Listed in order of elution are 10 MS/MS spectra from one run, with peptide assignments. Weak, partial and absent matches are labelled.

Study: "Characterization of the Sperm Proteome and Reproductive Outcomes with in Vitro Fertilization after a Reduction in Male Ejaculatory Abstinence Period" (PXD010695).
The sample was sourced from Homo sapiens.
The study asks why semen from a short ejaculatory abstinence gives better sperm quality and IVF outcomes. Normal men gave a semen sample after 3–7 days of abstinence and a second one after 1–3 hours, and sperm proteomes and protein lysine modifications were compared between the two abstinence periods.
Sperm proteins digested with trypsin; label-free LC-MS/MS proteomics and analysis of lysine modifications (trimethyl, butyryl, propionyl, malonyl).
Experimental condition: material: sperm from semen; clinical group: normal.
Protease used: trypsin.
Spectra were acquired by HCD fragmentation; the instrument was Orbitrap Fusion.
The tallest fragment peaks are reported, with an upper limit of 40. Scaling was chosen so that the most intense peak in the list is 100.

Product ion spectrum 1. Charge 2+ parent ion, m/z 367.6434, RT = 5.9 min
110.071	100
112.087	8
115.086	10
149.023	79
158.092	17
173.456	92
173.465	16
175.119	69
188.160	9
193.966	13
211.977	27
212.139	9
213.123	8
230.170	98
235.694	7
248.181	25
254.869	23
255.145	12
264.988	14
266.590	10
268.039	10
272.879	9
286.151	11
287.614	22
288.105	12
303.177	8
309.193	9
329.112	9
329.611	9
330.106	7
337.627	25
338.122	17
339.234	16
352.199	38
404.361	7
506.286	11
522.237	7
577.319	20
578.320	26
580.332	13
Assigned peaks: no ion series assigned
Shortlist: unidentified

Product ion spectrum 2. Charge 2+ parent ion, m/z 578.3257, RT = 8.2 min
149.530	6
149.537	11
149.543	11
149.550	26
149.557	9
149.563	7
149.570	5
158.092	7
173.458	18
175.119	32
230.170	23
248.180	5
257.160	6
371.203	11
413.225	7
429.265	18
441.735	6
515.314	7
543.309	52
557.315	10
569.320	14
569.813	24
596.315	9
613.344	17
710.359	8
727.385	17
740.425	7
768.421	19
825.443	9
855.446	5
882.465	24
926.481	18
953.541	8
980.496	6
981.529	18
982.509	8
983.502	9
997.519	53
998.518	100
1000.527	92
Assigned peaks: [(175.119, "y1+"), (569.813, "prec-NH3++"), (882.465, "b7+"), (230.170, "tag ion"), (768.421, "b6+"), (981.529, "b8+"), (429.265, "b2+"), (727.385, "y7+"), (569.320, "prec-H2O++"), (371.203, "y3-NH3+"), (710.359, "y7-NH3+"), (953.541, "a8+"), (158.092, "y1-NH3+"), (740.425, "a6+"), (257.160, "y2-NH3+")]
Shortlist:
  (tmt)-QAGAPNNVR	medium, 80%

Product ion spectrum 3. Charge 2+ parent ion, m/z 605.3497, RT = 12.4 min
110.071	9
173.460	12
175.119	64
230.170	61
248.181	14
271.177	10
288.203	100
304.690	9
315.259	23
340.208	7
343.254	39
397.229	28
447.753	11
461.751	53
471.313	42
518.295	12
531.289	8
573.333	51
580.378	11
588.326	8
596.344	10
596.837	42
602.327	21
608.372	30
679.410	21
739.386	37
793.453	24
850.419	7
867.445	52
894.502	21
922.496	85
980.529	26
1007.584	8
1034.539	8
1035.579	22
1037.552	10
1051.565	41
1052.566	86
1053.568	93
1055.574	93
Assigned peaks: [(288.203, "y2+"), (922.496, "b6+"), (175.119, "y1+"), (230.170, "tag ion"), (461.751, "b6++"), (867.445, "y7+"), (596.837, "prec-NH3++"), (471.313, "b2+"), (343.254, "b1+"), (739.386, "y6+"), (608.372, "b3+"), (397.229, "b5++"), (793.453, "b5+"), (315.259, "a1+"), (1035.579, "b7+"), (679.410, "b4+"), (894.502, "a6+"), (602.327, "y5+"), (518.295, "b7++"), (580.378, "a3+"), (271.177, "y2-NH3+"), (596.344, "prec-H2O++"), (110.071, "Imm-H"), (1007.584, "a7+"), (531.289, "y4+"), (850.419, "y7-NH3+"), (340.208, "b4++")]
Shortlist:
  (tmt)-LQHANELR	high, 99%
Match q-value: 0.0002

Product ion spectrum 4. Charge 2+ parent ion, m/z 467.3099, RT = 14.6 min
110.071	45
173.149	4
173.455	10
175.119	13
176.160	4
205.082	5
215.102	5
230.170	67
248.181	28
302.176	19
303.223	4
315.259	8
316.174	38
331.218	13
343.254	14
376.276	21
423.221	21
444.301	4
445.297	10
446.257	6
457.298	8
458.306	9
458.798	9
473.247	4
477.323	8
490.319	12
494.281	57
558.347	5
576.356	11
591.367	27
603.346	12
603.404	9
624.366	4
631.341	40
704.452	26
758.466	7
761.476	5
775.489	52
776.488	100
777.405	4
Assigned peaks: no ion series assigned
Shortlist: not identified

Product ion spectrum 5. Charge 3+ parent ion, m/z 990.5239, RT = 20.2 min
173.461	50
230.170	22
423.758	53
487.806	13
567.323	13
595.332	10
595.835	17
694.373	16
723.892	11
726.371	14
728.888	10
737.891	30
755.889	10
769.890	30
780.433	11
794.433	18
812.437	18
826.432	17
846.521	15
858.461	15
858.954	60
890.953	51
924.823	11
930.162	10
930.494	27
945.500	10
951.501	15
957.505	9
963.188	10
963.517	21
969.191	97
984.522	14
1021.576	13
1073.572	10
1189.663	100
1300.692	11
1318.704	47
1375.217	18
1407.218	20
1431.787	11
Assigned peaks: [(1189.663, "y9+"), (969.191, "prec-CH4SO+++"), (423.758, "b4++"), (890.953, "b13++"), (1318.704, "y10+"), (769.890, "b11++"), (230.170, "tag ion"), (595.835, "b8++"), (826.432, "b12++"), (984.522, "prec-H2O+++"), (726.371, "b10++"), (1021.576, "y7+"), (567.323, "b7++"), (1300.692, "y10-H2O+"), (1431.787, "y11+"), (595.332, "y9++")]
Shortlist:
  (tmt)-SGK(tmt)DGVMGM(ox)NSIEPAK(tmt)ETTTNV	fairly high, 85%
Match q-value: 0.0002

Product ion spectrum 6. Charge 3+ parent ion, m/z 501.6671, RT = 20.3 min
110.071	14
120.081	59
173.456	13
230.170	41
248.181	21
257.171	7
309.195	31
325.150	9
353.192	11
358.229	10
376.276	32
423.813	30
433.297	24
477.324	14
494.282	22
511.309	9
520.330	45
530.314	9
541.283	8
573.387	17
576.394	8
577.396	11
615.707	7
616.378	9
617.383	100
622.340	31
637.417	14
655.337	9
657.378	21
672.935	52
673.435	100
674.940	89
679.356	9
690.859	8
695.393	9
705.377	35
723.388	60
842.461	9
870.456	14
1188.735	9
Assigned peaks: [(230.170, "tag ion"), (376.276, "y1+"), (423.813, "y3++"), (657.378, "b4+"), (573.387, "y6++"), (358.229, "b1+")]
Shortlist:
  (tmt)-QALDK(tmt)LK(tmt)	fairly high, 90%
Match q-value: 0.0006

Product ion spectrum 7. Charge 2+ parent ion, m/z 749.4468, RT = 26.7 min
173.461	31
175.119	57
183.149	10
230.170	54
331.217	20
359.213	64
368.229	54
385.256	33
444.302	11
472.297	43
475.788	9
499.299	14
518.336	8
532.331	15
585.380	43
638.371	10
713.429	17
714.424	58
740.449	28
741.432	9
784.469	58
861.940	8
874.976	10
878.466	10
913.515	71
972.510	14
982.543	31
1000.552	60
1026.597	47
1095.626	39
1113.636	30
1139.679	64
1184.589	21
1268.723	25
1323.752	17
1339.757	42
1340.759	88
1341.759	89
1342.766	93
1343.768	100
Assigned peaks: [(913.515, "b6+"), (1139.679, "y10+"), (359.213, "b1+"), (1000.552, "b7+"), (784.469, "y7+"), (714.424, "b4+"), (175.119, "y1+"), (368.229, "y3-NH3+"), (230.170, "tag ion"), (1026.597, "y9+"), (585.380, "b3+"), (472.297, "b2+"), (1095.626, "b8-H2O+"), (385.256, "y3+"), (982.543, "b7-H2O+"), (1113.636, "b8+"), (331.217, "a1+"), (713.429, "y6+"), (444.302, "a2+")]
Shortlist:
  (tmt)-ELLEAQSIPLR	high, 99%
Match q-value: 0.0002

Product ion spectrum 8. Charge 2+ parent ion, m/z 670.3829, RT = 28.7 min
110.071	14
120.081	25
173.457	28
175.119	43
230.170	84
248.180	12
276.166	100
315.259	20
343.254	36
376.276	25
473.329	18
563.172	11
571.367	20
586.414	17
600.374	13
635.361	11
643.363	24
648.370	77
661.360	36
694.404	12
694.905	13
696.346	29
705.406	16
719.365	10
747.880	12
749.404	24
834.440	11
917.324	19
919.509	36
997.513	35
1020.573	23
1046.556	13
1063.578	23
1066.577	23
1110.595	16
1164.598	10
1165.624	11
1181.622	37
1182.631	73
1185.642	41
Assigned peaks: [(230.170, "tag ion"), (175.119, "y1+"), (343.254, "b1+"), (919.509, "b6+"), (997.513, "y8+"), (120.081, "Imm-F"), (749.404, "b4+"), (1066.577, "b7+"), (315.259, "a1+"), (705.406, "y6+"), (635.361, "b3+"), (834.440, "y7+")]
Shortlist:
  (tmt)-LYENLGFVR	high, 99%
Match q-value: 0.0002

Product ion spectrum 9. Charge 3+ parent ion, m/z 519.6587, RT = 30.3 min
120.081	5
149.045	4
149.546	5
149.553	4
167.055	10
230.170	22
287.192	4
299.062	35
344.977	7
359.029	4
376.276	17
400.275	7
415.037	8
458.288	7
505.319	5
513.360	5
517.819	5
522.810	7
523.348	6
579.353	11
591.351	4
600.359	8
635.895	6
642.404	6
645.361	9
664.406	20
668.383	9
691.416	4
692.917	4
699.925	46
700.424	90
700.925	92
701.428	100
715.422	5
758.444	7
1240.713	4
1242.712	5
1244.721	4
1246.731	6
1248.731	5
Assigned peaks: [(230.170, "tag ion"), (376.276, "y1+"), (579.353, "y7++"), (400.275, "b2+"), (522.810, "y6++"), (523.348, "y2+"), (513.360, "b3+"), (517.819, "b7++"), (120.081, "Imm-F"), (591.351, "b8++")]
Shortlist:
  (tmt)-IGLHDLRFK(tmt)	very low, 30%

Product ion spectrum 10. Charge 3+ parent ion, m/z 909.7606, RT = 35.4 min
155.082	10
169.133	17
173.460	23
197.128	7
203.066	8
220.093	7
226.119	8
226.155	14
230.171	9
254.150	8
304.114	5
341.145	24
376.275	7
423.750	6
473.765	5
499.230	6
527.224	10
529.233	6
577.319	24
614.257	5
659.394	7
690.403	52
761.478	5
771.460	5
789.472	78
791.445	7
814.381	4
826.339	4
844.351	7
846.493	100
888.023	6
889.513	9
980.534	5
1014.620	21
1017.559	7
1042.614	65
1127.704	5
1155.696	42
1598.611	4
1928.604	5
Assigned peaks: no ion series assigned
Shortlist: no confident match